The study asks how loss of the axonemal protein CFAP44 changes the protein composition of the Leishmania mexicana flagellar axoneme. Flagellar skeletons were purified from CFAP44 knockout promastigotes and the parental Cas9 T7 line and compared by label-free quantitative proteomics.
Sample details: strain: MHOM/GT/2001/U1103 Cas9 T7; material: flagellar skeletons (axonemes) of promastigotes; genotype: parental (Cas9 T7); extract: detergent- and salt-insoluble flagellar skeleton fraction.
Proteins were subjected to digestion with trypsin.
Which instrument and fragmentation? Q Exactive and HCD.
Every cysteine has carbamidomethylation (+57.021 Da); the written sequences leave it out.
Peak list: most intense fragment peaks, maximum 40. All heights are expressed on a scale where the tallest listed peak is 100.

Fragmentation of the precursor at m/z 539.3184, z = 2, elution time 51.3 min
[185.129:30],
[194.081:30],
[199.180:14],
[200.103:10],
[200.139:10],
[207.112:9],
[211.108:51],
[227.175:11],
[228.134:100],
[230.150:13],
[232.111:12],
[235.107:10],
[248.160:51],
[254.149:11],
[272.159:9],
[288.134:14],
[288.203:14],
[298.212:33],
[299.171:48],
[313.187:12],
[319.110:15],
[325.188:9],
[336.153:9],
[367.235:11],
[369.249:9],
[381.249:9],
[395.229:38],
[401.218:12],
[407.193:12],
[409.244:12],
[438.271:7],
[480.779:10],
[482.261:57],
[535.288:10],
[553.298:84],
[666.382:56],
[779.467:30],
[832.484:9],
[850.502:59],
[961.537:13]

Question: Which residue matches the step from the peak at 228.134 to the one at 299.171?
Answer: Here the gap is 71.037, a match for alanine (A) with its residue mass of 71.037.

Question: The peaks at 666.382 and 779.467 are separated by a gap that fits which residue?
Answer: Difference 113.085, in line with leucine or isoleucine (L/I) (residue mass 113.084).

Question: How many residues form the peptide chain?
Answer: 10 residues in total.

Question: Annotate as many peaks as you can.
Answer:
- 185.129: int AL
- 199.180: int LI-28
- 200.103: int QA
- 200.139: a2
- 207.112: int SF-28
- 211.108: b2-17
- 227.175: int LI
- 228.134: b2
- 230.150: y2-18
- 235.107: int SF
- 248.160: y2
- 254.149: int IAS-18
- 272.159: int IAS
- 298.212: int ALI
- 299.171: b3
- 313.187: int QAL
- 336.153: int SFT
- 369.249: int ALIA
- 395.229: y3
- 407.193: int ASFT
- 480.779: y9-18^2+
- 482.261: y4
- 535.288: y5-18
- 553.298: y5
- 666.382: y6
- 779.467: y7
- 832.484: y8-18
- 850.502: y8
- 961.537: y9-17

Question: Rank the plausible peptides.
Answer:
1. VQALIASFTK | high, 99%

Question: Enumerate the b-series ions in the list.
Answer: b2 and b3.

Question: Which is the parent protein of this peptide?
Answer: Cytoplasmic dynein 2 heavy chain 1 (LMXM_27_1750, E9AZ75), residues 3713 to 3722.